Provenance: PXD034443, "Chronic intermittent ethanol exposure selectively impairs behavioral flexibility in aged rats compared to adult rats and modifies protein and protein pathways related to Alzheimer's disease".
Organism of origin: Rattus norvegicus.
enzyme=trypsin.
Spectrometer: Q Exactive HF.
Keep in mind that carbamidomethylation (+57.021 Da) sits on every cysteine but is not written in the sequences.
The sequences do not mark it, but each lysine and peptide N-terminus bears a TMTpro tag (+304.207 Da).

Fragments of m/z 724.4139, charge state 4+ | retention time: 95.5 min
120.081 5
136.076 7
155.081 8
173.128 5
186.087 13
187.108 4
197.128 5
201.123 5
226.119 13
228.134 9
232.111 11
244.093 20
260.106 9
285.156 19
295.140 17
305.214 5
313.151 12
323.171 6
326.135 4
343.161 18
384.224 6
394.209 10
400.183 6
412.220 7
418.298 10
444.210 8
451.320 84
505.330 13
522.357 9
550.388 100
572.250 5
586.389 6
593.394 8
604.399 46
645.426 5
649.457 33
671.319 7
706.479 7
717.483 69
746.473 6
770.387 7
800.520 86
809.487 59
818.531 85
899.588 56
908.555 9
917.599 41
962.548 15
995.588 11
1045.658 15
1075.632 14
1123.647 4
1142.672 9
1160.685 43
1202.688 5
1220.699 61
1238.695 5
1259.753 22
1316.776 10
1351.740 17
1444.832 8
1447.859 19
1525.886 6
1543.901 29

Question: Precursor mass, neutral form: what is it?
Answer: Applying (m/z − 1.00728) × 4 yields 2893.626 Da.

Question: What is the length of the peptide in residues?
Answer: 22 residues in total.

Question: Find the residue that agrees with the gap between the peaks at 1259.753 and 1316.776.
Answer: Between the peaks lies a gap of 57.023, matching glycine (G), for which the residue mass is 57.021.

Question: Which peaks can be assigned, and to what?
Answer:
- y1, 451.320
- y2, 550.388
- y3, 649.457
- y4, 809.487
- y5, 908.555
- y6, 995.588
- y8, 1123.647
- y9, 1220.699
- y10, 1351.740
- b1, 418.298
- b2, 505.330
- b3, 604.399
- b4, 717.483
- b5, 818.531
- b6, 917.599
- b7, 1045.658
- b8, 1160.685
- b9, 1259.753
- b10, 1316.776
- b11, 1444.832
- b12, 1543.901
- y9-H2O, 1202.688
- b3-H2O, 586.389
- b5-H2O, 800.520
- b6-H2O, 899.588
- b8-H2O, 1142.672
- b12-H2O, 1525.886
- internal-PG, 155.081
- internal-TV-CO, 173.128
- internal-GQ, 186.087
- internal-SV, 187.108
- internal-TV, 201.123
- internal-PGA, 226.119
- internal-VQ, 228.134
- internal-VC-CO, 232.111
- internal-QD, 244.093
- internal-VC, 260.106
- internal-VGQ, 285.156
- internal-PGAS, 313.151
- internal-VQD, 343.161
- internal-VGQV, 384.224
- internal-QDVG, 400.183
- internal-PGASV, 412.220
- internal-TVQD, 444.210
- internal-PGASVC, 572.250
- cleaved tag, 305.214

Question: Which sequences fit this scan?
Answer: LSVLTVQDVGQVMPGASVCVVK (prob. 99%)

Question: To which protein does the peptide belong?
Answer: Disco-interacting protein 2 homolog A (Dip2a, F1LZ43), residues 701 to 722 (shared; other genes: 1).

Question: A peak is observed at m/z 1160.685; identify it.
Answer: At m/z 1160.685 the ion is b8, which denotes the first 8 residues (LSVLTVQD), charge 1+.

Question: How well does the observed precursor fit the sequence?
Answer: The calculated m/z equals 724.4139; accordingly, the error equals 0.0 ppm.

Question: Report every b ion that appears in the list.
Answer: b1, b2, b3, b4, b5, b6, b7, b8, b9, b10, b11 and b12.